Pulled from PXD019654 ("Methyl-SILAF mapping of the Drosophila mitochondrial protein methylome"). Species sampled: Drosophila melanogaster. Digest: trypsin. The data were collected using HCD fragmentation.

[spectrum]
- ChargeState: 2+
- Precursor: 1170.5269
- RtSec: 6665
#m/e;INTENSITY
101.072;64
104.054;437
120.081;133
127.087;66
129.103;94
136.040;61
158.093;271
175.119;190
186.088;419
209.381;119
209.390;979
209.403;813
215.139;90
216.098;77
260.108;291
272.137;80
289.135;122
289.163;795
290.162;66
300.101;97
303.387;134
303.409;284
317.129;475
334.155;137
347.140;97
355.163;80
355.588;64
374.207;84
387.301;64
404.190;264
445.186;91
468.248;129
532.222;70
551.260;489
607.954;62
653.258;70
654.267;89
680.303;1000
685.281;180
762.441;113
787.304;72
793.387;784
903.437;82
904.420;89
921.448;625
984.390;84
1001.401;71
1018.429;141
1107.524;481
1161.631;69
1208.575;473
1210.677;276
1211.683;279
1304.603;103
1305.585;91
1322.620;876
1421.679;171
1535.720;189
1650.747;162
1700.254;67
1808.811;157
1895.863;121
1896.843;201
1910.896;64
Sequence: NAMQSGTDNVNTWQIEFDNR
Estimated confidence: very high
Other candidates: none
Calculated monoisotopic mass: 2339.0237 Da
Precursor mass error: +6.7 ppm
Share of listed intensity explained: 68%
Bond coverage: 17 of 19
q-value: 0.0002
Protein match: NADH dehydrogenase [ubiquinone] iron-sulfur protein 4, mitochondrial (ND-18, Q9VWI0)
Species: Drosophila melanogaster
Residues the ladder does not order: N1-A2, G6-T7
Fragment matches: 680.303 y5; 1322.620 y10; 289.163 y2; 793.387 y6; 921.448 y7; 551.260 y4; 1107.524 y8; 317.129 b3; 1208.575 y9; 104.054 imm(M); 186.088 b2; 260.108 MQ internal; 158.093 a2; 404.190 y3; 175.119 y1; 1535.720 y12; 1421.679 y11; 1650.747 y13; 1808.811 y15; 1018.429 b10; 120.081 imm(F); 289.135 a3; 1895.863 y16; 1304.603 y10-18; 300.101 b3-17; 347.140 MQS internal; 445.186 b4; 1305.585 y10-17; 904.420 y7-17; 903.437 y7-18; 272.137 y2-17; 216.098 QS internal; 787.304 b8-18; 1001.401 b10-17; 532.222 b5; 101.072 imm(Q)